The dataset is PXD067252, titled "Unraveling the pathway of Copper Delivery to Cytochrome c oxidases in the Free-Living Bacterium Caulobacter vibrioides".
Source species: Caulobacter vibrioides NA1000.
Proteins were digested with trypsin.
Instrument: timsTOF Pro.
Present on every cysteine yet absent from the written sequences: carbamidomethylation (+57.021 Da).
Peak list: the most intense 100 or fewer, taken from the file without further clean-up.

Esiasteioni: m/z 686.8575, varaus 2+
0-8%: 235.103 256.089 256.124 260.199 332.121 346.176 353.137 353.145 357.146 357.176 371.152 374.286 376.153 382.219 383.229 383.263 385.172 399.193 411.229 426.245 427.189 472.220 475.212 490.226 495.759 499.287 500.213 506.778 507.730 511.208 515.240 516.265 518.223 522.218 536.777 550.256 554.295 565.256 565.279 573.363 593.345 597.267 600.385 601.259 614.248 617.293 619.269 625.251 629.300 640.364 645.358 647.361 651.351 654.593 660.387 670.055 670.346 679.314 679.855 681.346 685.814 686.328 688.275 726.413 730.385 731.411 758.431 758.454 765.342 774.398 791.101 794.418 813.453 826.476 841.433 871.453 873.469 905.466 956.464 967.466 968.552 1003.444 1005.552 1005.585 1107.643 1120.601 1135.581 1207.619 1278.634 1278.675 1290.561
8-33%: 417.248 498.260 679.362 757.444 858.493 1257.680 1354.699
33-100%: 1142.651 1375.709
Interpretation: DDIRVELDLER - firm
Monoisotopic mass: 1371.6994 Da
Matched intensity: 33%
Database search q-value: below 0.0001
Species: Caulobacter vibrioides
Precursor neutral mass: 1371.700 Da
Order taken from the database: I3-R4, L9-R11
Fragment matches: 417.248: y3, 645.358: y5, 774.398: y6, 873.469: y7, 1142.651: y9, 1257.680: y10, 841.433: b7, 956.464: b8, 515.240: y4-NH3, 506.778: y8-NH3++